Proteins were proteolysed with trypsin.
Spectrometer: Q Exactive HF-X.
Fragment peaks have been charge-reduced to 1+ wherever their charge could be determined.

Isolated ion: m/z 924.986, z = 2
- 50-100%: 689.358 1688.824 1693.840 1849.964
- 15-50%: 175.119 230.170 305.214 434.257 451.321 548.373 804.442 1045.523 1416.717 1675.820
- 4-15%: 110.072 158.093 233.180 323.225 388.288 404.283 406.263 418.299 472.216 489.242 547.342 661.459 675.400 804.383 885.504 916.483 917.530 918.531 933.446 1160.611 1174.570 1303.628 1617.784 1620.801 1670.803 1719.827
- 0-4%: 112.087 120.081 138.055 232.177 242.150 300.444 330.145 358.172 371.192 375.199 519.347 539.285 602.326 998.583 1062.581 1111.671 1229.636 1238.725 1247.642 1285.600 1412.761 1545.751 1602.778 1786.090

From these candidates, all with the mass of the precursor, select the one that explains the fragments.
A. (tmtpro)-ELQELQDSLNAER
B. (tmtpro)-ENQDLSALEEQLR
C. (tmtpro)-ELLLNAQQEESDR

(tmtpro)-ELQELQDSLNAER, candidate A. Compare the matched b and y ions: 15 for A, 2 for B and 3 for C.

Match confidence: high, 99%
Fragment annotation: 175.119 y1 +R; 375.199 y3 +AE; 489.242 y4 +N; 602.326 y5 +L; 689.358 y6 +S; 804.383 y7 +D; 1045.523 y9 +LQ; 1174.570 y10 +E; 434.257 b1 +(tmtpro)-E; 547.342 b2 +L; 675.400 b3 +Q; 804.442 b4 +E; 917.530 b5 +L; 1160.611 b7 +QD; 1247.642 b8 +S; 158.093 y1-NH3; 358.172 y3-NH3; 472.216 y4-NH3; 1285.600 y11-NH3; 1229.636 b8-H2O; 406.263 a1; 519.347 a2; 371.192 int. LQE; 112.087 R-NH3 immonium; 305.214 cleaved tag; 918.531 b5 iso1